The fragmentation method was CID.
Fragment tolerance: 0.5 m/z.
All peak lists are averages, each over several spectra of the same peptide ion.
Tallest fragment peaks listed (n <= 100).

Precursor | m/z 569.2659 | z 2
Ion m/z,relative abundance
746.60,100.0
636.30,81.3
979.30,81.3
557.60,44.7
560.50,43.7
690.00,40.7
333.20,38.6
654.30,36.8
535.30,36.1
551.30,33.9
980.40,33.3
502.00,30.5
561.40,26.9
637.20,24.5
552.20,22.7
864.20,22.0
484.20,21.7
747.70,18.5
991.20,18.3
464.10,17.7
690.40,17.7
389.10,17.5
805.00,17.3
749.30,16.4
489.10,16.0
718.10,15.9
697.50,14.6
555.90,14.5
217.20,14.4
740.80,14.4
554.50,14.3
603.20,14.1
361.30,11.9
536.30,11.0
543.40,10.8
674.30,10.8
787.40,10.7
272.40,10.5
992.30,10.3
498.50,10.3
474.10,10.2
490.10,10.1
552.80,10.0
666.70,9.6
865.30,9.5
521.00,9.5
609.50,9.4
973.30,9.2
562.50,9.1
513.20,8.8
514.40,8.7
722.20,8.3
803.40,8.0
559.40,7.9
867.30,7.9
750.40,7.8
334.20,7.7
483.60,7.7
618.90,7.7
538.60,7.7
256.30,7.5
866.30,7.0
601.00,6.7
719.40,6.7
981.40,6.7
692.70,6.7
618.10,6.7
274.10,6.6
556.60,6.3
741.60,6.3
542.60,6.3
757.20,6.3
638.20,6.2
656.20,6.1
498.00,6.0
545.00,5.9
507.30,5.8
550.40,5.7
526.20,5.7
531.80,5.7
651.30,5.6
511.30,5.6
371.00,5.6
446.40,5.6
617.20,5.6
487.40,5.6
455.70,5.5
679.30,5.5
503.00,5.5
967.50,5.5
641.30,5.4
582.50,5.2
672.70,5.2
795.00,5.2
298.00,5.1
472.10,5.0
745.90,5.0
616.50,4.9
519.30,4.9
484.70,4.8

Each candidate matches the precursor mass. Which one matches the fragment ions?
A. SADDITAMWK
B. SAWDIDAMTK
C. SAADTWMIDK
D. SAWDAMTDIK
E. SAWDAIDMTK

Option: A; peptide: SADDITAMWK.

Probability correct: 0.99
Fragment matches: 636.30 [y5] | 979.30 [y8] | 560.50 [precursor-H2O 2+] | 333.20 [y2] | 535.30 [y4] | 980.40 [y8 13C] | 502.00 [b5] | 637.20 [y5 13C] | 864.20 [y7] | 484.20 [b5-H2O] | 991.20 [b9] | 464.10 [y3] | 389.10 [b4] | 749.30 [y6] | 603.20 [b6] | 536.30 [y4 13C] | 674.30 [b7] | 992.30 [b9 13C] | 865.30 [y7 13C] | 973.30 [b9-H2O] | 750.40 [y6 13C] | 618.10 [y5-H2O] | 274.10 [b3] | 656.20 [b7-H2O] | 371.00 [b4-H2O] | 503.00 [b5 13C]